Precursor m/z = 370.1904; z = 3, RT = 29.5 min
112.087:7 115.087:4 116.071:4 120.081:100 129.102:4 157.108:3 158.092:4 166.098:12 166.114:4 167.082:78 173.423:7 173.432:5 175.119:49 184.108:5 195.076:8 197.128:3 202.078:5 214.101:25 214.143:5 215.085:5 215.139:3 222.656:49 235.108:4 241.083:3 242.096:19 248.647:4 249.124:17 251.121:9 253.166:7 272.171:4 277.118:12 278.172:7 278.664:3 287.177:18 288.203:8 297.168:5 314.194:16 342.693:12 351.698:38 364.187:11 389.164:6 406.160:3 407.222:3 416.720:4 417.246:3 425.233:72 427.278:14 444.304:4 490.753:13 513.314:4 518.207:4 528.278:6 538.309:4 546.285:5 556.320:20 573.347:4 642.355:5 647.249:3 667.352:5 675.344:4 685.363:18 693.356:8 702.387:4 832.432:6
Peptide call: QMFEEIRR, 0.99
Chemical formula: C47H77N15O14S
Calculated monoisotopic mass: 1107.5495 Da
Explained intensity: 69%
Protein match: Pyruvate kinase (pk, B5DGU1)
Location: 392-399
Taxon: Salmo salar
Peak identities:
imm. R-NH3: 112.087
imm. F: 120.081
y1-H2O: 157.108
y1-NH3: 158.092
y2(2+): 166.114
y1: 175.119
y3-NH3(2+): 214.143
y3(2+): 222.656
b2-H2O: 242.096
int. FE-CO: 249.124
int. FE: 277.118
y4-H2O(2+): 278.172
y4-NH3(2+): 278.664
y4(2+): 287.177
y2-NH3: 314.194
y5-H2O(2+): 342.693
y5(2+): 351.698
parent-H2O(3+): 364.187
b3-H2O: 389.164
int. FEE: 406.160
y6-NH3(2+): 416.720
y6(2+): 425.233
y3-NH3: 427.278
y3: 444.304
y7(2+): 490.753
b4-H2O: 518.207
int. EEIR: 528.278
y4-NH3: 556.320
y4: 573.347
b5-H2O: 647.249
y5-NH3: 685.363
y5: 702.387
y6-NH3: 832.432

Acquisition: Enzyme used for proteolysis: trypsin. Instrument: Orbitrap Fusion, HCD.